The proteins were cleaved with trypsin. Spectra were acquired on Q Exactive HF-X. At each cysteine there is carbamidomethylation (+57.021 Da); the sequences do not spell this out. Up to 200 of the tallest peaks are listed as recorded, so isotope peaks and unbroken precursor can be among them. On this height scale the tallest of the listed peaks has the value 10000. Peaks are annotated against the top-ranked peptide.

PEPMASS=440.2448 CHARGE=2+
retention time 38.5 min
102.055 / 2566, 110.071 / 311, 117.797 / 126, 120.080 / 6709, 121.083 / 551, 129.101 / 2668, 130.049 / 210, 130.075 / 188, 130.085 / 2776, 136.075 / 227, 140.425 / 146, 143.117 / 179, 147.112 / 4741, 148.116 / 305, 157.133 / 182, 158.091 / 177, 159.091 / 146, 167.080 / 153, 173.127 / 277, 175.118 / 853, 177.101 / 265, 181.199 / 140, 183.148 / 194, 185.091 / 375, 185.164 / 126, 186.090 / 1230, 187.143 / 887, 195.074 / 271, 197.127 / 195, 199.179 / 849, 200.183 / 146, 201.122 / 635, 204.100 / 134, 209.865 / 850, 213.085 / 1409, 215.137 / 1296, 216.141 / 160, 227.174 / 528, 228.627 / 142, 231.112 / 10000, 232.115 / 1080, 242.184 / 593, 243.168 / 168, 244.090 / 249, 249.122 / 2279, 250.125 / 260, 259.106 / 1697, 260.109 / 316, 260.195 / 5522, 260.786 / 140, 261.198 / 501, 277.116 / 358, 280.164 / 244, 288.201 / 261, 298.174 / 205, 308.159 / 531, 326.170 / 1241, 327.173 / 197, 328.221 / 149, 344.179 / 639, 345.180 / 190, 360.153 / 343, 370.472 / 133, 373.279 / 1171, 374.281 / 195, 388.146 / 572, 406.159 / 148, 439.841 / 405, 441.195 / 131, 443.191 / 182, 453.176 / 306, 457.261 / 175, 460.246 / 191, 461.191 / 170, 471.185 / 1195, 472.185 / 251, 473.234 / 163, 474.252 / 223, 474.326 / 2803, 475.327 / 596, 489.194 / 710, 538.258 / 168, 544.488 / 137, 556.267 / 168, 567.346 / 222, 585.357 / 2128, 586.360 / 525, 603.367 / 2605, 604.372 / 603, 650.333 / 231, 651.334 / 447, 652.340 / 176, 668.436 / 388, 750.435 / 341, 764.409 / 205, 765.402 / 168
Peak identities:
y1 +K: 147.11
y2 +L: 260.20
y3 +I: 373.28
y4 +T: 474.33
y5 +E: 603.37
y6 +F: 750.44
b2 +EF: 277.12
b3 +E: 406.16
y1-18: 129.10
y1-17: 130.09
y2-18: 242.18
y2-17: 243.17
y5-18: 585.36
b2-18: 259.11
b3-18: 388.15
b4-18: 489.19
a1: 102.06
a2: 249.12
internal-TI-28: 187.14
internal-TI-18: 197.13
internal-IL-28: 199.18
internal-TI: 215.14
internal-IL: 227.17
internal-ETI-18: 326.17
internal-TIL: 328.22
internal-ETI: 344.18
internal-ETIL: 457.26
immonium F: 120.08
immonium F isotope: 121.08
y1 isotope: 148.12
internal-IL-28 isotope: 200.18
internal-TI isotope: 216.14
a2 isotope: 250.13
b2-18 isotope: 260.11
y2 isotope: 261.20
internal-ETI-18 isotope: 327.17
internal-ETI isotope: 345.18
y3 isotope: 374.28
y4 isotope: 475.33
y5-18 isotope: 586.36
y5 isotope: 604.37
Sequence: EFETILK
Assignment confidence: 0.99
Calculated mass: 878.4749 Da
Mass error: +0.1 ppm
Explained intensity: 65%
Cleavages seen: 6 of 6
Neutral mass: 878.475 Da
Residues the ladder does not order: none